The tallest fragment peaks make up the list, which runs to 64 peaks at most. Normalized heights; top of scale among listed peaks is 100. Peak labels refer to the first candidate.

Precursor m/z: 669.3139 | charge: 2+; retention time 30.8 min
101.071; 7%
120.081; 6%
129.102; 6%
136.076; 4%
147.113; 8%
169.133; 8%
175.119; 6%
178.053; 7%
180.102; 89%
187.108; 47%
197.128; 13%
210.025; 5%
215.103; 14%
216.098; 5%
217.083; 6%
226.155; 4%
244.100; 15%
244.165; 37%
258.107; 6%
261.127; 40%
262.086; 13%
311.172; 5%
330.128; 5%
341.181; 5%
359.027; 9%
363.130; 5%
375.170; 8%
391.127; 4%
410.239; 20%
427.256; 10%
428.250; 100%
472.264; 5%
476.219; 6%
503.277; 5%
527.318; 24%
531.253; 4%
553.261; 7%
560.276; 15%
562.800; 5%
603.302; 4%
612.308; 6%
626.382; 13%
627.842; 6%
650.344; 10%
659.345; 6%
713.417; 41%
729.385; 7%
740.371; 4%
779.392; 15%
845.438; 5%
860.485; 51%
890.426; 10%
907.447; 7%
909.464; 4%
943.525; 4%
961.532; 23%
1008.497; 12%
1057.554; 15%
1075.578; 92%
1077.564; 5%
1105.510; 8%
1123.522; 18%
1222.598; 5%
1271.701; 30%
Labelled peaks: 147.113 [y1 +K], 503.277 [y4 +NLE], 650.344 [y5 +F], 779.392 [y6 +E], 907.447 [y7 +Q], 1008.497 [y8 +T], 1123.522 [y9 +D], 1222.598 [y10 +V], 215.103 [b2 +DV], 330.128 [b3 +D], 129.102 [y1-H2O], 890.426 [y7-NH3], 1105.510 [y9-H2O], 553.261 [y9-H2O 2+], 187.108 [a2], 101.071 [imm. Q], 120.081 [imm. F]
Potential peptides:
* DVDTQEFNLEK (confidence 99%)
PTMs: none; Formula: C57H88N14O23; Precursor mass error: -1.1 ppm; Matched intensity: 19%; Precursor neutral mass: 1336.613 Da

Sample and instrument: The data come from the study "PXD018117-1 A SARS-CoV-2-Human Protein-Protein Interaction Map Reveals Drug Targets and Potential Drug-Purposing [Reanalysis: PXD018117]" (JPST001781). Peptides were generated by digestion with trypsin. Measured on Q Exactive Plus.